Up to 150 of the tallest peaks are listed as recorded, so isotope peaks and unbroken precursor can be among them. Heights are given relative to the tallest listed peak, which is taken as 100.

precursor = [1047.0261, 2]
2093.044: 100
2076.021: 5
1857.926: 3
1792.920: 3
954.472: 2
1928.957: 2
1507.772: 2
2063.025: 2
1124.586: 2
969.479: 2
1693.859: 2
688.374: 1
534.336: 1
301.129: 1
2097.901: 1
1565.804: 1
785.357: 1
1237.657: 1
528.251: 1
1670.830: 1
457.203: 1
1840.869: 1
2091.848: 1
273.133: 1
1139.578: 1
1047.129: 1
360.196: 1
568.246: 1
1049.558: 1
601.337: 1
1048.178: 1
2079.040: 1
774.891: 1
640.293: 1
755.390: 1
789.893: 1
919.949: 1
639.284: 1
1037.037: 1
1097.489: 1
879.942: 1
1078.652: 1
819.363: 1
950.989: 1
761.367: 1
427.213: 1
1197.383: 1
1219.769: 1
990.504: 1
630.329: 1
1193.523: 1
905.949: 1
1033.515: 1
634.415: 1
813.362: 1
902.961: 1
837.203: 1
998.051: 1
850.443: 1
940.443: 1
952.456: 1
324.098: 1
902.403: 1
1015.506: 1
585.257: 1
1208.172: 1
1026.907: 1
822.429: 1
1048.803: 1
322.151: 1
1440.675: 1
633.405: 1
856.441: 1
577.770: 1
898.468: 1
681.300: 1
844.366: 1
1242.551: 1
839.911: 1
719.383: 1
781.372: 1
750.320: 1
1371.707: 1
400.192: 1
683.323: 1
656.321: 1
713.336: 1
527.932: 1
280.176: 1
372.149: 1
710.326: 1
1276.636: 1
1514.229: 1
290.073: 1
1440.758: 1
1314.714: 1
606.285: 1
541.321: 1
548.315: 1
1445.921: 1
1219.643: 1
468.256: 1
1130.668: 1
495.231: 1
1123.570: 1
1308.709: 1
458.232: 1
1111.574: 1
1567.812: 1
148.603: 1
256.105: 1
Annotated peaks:
- a2, 273.133
- b2, 301.129
- y3, 360.196
- b5, 528.251
- y5, 601.337
- b6-NH3, 639.284
- b6, 656.321
- y6, 688.374
- y14-NH3²⁺, 774.891
- b7, 785.357
- b9-NH3, 952.456
- y8, 954.472
- b9, 969.479
- y9-H2O, 1049.558
- y10, 1124.586
- b11, 1139.578
- y11-H2O, 1219.643
- y11, 1237.657
- b12, 1276.636
- y12, 1308.709
- y14, 1565.804
- y16, 1693.859
- y17, 1792.920
- parent, 2093.044
Peptide matches:
- NWVGAQEALGLHESLQGQR, 0.90
Modified residues: none
Precursor error: -3.5 ppm
Cleavages seen: 12 of 18
Source protein: Gem-associated protein 5 (Gemin5, Q8BX17)
Location: 1099-1117
Species: Mus musculus

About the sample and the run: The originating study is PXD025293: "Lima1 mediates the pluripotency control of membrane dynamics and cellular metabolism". The sample originates from Mus musculus. Sample conditions: treatment: proximity-dependent biotinylation of Lima1 interactors; extract: anti-biotin antibody enrichment of biotinylated peptides. Protein cleavage by trypsin. Recorded on timsTOF Pro. Fragment m/z values are singly charged equivalents where a charge could be assigned, and as recorded otherwise.